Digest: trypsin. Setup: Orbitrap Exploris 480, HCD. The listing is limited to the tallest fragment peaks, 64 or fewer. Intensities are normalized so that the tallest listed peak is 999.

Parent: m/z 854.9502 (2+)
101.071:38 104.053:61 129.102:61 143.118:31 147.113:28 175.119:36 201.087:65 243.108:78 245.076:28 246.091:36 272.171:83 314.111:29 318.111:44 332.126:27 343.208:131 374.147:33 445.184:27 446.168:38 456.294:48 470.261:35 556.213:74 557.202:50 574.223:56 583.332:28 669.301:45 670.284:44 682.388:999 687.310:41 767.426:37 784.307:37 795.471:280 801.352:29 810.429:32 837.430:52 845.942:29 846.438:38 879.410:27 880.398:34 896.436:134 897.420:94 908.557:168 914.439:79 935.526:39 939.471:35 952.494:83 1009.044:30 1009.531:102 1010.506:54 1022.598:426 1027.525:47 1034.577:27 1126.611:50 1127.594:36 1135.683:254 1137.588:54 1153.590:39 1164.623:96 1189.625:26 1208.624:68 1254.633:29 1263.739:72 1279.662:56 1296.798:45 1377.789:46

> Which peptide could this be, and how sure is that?
EAMNQLNLIPEIAPR [high]

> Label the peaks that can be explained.
101.071 Imm-Q
104.053 Imm-M
175.119 y1
201.087 b2
243.108 internal NQ
246.091 internal MN
272.171 y2
314.111 b3-H2O
332.126 b3
343.208 y3
374.147 internal MNQ
445.184 internal AMNQ
446.168 b4
456.294 y4
556.213 b5-H2O
557.202 b5-NH3
574.223 b5
669.301 b6-H2O
670.284 b6-NH3
682.388 y6
687.310 b6
795.471 y7
801.352 b7
845.942 precursor-H2O(2+)
846.438 precursor-NH3(2+)
896.436 b8-H2O
897.420 b8-NH3
908.557 y8
914.439 b8
1010.506 b9-NH3
1022.598 y9
1027.525 b9
1135.683 y10
1263.739 y11
1377.789 y12

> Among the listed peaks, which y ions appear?
y1, y2, y3, y4, y6, y7, y8, y9, y10, y11 and y12.